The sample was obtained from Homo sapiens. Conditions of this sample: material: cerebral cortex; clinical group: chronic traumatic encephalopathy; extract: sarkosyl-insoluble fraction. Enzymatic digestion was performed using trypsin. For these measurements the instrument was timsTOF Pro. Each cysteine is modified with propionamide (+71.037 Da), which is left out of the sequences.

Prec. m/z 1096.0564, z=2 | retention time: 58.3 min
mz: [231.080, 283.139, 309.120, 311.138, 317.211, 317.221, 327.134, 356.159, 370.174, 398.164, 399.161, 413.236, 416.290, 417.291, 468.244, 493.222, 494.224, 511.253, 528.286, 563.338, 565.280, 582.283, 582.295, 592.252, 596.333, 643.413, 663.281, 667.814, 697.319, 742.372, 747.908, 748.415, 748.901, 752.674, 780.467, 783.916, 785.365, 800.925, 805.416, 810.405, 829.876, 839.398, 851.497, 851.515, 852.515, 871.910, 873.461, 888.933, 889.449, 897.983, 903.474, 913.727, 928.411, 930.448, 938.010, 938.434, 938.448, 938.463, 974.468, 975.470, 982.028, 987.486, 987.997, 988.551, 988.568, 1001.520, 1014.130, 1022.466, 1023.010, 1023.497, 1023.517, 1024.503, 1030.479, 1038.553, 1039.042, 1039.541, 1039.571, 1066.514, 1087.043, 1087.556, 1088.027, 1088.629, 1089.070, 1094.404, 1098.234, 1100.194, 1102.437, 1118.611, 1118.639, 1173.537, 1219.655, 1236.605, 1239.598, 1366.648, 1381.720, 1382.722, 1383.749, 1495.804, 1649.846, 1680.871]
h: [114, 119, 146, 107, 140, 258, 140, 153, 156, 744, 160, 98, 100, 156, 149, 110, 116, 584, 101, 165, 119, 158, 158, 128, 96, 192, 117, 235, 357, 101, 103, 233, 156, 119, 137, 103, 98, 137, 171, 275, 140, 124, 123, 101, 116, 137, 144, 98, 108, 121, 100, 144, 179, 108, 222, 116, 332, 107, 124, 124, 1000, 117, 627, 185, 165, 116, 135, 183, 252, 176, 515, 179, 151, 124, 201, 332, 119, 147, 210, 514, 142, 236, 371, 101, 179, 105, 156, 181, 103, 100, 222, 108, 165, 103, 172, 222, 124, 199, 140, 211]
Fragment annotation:
283.139,internal NPA
309.120,b3-H2O
317.221,y3
327.134,b3
370.174,a4
398.164,b4
416.290,y4
468.244,internal PALAD
494.224,b5-NH3
511.253,b5
582.283,b6
643.413,y6
697.319,b7
747.908,y13(2+)
780.467,y7
805.416,y14(2+)
810.405,b8
829.876,b15-H2O(2+)
851.515,y8
987.486,b18(2+)
988.568,y9
1023.010,b19(2+)
1023.517,b19(2+) isotope
1038.553,y19(2+)
1087.043,prec-H2O(2+)
1087.556,prec-NH3(2+)
1381.720,y12
1382.722,y12 isotope
1680.871,y15
Proposed peptides:
1) DNPALADIYTEHAHQVVVAK 0.99
Modified residues: none
Formula: C97H151N27O31
Mass error: -4.0 ppm
Matched intensity: 36%
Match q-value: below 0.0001
Organism: Homo sapiens
Observed mass: 2190.098 Da
Order taken from the database: N2-P3, Y9-E11, Q15-V16